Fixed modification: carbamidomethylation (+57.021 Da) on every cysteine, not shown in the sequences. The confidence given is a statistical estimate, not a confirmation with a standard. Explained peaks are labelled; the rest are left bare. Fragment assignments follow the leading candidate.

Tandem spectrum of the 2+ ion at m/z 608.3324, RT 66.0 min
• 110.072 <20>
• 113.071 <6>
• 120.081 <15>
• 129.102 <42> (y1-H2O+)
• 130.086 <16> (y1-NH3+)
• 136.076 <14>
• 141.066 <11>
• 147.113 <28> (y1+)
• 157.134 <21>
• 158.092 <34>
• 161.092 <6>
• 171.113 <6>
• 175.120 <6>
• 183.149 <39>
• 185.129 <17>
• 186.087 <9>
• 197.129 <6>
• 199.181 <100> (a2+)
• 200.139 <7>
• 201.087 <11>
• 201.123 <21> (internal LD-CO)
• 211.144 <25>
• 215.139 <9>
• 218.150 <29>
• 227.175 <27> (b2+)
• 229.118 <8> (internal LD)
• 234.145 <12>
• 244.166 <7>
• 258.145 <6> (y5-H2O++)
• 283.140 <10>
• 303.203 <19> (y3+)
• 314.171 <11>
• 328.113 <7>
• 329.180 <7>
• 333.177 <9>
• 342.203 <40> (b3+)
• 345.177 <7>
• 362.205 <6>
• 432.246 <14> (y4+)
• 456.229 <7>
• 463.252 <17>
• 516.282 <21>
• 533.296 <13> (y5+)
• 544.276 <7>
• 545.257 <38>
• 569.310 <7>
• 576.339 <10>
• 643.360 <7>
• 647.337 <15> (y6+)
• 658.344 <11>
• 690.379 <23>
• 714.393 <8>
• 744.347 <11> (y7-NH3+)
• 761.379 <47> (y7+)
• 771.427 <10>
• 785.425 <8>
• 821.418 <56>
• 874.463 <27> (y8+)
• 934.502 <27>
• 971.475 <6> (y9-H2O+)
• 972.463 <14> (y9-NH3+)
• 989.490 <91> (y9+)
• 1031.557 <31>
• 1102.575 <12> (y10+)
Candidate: LLDINNTEGVK, probability 99%
Modifications: none
Theoretical neutral mass: 1214.6507 Da
Precursor error: -0.3 ppm
Matched intensity: 46%
Cleavages seen: 9 of 10
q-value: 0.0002
Stretches of unproven order: G9-V10
Likely also present: NAPLMNLTQSK, charge 2, m/z 608.82; its peaks: 186.087 [b2+], 234.145 [y2+], 283.140 [b3+], 362.205 [y3+], 463.252 [y4+], 576.339 [y5+], 690.379 [y6+], 821.418 [y7+], 934.502 [y8+], 1031.557 [y9+]

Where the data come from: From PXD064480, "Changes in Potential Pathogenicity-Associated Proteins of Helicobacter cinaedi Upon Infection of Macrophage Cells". Sample origin: Helicobacter cinaedi CCUG 18818 = ATCC BAA-847. Bacterial cells lysed in SDS/urea, reduced with DTT, alkylated with iodoacetamide, trypsin digested, StageTip desalted; nanoLC on 50 cm C18 column, Q Exactive HF-X DDA top-15 HCD; Mascot and X! Tandem search. Sample conditions: strain: ATCC BAA-847. Digestion was done with trypsin.